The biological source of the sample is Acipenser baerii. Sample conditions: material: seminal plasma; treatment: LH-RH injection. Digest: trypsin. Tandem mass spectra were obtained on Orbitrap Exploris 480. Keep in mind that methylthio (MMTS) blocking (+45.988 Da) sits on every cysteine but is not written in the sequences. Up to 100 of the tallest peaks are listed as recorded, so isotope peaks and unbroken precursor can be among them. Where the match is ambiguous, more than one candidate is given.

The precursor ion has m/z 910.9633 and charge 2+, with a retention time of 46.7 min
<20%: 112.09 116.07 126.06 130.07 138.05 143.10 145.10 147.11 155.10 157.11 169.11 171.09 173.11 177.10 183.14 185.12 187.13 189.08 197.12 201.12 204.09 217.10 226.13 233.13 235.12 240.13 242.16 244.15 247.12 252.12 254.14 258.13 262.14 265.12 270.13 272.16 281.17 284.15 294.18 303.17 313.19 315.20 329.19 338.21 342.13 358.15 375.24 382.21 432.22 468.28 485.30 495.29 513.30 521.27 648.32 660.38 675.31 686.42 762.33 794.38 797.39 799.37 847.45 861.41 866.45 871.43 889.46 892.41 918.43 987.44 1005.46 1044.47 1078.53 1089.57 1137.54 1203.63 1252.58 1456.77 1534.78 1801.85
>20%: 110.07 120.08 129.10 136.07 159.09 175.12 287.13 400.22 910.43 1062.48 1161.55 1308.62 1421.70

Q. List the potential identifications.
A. SAQLLFVGSGVSGGEEGAR - 99%

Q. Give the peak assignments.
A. [(175.12, "y1"), (303.17, "y3"), (432.22, "y4"), (675.31, "y7"), (762.33, "y8"), (861.41, "y9"), (918.43, "y10"), (1005.46, "y11"), (1062.48, "y12"), (1161.55, "y13"), (1308.62, "y14"), (1421.70, "y15"), (1534.78, "y16"), (287.13, "b3"), (400.22, "b4"), (513.30, "b5"), (660.38, "b6"), (1203.63, "b13"), (987.44, "y11-H2O"), (1044.47, "y12-H2O"), (382.21, "b4-H2O"), (495.29, "b5-H2O"), (313.19, "internal AQL"), (112.09, "R-NH3 immonium"), (120.08, "F immonium")]

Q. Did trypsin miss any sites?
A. Zero.

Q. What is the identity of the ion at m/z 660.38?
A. The ion at m/z 660.38 is b6, corresponding to the first 6 residues (SAQLLF), charge 1+.

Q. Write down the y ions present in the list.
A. y1, y3, y4, y7, y8, y9, y10, y11, y12, y13, y14, y15 and y16.

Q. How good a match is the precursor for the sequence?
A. Error +3.1 ppm vs. calculated m/z 910.9605.